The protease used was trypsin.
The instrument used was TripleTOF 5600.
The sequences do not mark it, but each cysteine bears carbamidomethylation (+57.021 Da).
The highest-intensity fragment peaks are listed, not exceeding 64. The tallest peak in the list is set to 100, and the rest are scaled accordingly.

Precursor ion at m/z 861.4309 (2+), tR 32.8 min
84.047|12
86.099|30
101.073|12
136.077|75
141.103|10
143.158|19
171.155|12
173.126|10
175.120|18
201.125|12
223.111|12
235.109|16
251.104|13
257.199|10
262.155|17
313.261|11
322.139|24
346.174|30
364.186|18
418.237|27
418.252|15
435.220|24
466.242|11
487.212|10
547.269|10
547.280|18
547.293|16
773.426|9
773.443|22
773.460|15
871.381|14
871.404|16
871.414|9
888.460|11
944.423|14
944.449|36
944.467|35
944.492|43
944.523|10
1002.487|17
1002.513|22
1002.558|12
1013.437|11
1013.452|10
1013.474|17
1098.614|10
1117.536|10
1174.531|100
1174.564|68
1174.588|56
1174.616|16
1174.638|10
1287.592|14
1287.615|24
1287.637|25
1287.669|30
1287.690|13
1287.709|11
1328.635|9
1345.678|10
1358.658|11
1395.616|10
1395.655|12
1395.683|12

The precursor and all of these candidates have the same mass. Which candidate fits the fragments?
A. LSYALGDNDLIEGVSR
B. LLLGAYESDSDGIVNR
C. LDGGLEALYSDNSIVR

Answer: A
In terms of matched b and y ions, the counts are 12 for A, 1 for B and 1 for C.

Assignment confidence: secure, 99%
Assignments: L/I immonium at 86.099, Y immonium at 136.077, a2 at 173.126, y1 at 175.120, b2 at 201.125, y2 at 262.155, int(SYA) at 322.139, b3-18 at 346.174, b3 at 364.186, y4 at 418.237, b4 at 435.220, y5 at 547.280, y7 at 773.460, y9 at 1002.513, y10 at 1117.536, y11 at 1174.564, b12-17 at 1287.615, y12 at 1287.669